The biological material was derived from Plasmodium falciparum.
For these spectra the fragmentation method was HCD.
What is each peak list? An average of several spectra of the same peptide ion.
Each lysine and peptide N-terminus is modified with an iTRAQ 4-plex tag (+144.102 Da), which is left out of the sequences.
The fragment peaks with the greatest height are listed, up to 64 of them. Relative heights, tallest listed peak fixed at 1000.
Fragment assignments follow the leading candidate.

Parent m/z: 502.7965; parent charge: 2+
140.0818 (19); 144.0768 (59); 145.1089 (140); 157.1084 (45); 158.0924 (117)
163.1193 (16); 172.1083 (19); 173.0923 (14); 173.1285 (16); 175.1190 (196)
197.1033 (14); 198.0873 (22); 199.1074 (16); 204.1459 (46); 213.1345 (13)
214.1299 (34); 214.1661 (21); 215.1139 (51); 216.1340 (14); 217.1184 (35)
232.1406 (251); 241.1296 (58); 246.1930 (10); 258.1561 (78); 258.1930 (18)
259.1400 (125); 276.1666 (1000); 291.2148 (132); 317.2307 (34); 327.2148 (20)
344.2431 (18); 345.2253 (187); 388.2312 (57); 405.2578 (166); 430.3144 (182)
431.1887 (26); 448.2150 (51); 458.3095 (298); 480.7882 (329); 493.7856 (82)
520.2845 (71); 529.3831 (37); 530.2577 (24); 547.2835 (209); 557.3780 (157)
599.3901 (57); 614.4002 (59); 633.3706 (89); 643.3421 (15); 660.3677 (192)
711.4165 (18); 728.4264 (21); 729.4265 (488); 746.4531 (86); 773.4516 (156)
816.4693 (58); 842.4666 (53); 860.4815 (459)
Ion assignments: 175.1190 y1 +R | 276.1666 y2 +T | 448.2150 y4 +GD | 547.2835 y5 +V | 660.3677 y6 +L | 773.4516 y7 +L | 232.1406 b1 +S | 345.2253 b2 +L | 458.3095 b3 +L | 557.3780 b4 +V | 614.4002 b5 +G | 729.4265 b6 +D | 157.1084 y1-H2O | 158.0924 y1-NH3 | 258.1561 y2-H2O | 259.1400 y2-NH3 | 431.1887 y4-NH3 | 530.2577 y5-NH3 | 643.3421 y6-NH3 | 327.2148 b2-H2O | 711.4165 b6-H2O | 204.1459 a1 | 317.2307 a2 | 430.3144 a3 | 529.3831 a4 | 145.1089 intact tag
Proposed peptide: SLLVGDTR [99%]
PTMs: only the fixed ones
Elemental formula: C40[13C]3H77N12[15N]O14
Calculated monoisotopic mass: 1003.5784 Da
Order not shown by the fragments: none